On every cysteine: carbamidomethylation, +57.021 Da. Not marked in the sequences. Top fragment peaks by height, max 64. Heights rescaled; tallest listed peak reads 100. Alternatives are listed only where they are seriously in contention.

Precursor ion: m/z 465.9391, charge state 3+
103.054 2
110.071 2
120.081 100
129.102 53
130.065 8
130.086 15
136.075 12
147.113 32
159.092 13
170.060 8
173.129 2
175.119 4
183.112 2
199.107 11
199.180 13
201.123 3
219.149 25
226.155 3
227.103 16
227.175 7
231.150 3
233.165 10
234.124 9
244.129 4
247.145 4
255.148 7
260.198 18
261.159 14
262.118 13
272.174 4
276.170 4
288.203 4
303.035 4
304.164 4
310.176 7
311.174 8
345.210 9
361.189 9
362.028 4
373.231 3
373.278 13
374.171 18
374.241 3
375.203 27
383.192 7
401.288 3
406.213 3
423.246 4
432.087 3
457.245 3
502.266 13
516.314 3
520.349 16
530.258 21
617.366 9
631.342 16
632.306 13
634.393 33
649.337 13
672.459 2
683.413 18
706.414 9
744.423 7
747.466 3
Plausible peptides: {"FKPEFINFLIK": "99%"}
Modified residues: none; Theoretical neutral mass: 1394.7962 Da; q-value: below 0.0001; Organism: Nasonia vitripennis
Ions assigned: [(120.081, "immonium F"), (129.102, "y1-H2O"), (130.086, "y1-NH3"), (147.113, "y1"), (260.198, "y2"), (276.170, "b2"), (373.278, "y3"), (374.171, "internal-PEF"), (374.241, "y6^2+"), (375.203, "internal-FIN"), (502.266, "b4"), (520.349, "y4"), (617.366, "y5-NH3"), (632.306, "b5-NH3"), (634.393, "y5"), (649.337, "b5")]

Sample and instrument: The biological source of the sample is Nasonia vitripennis. Digestion: trypsin. Instrument: Q Exactive HF.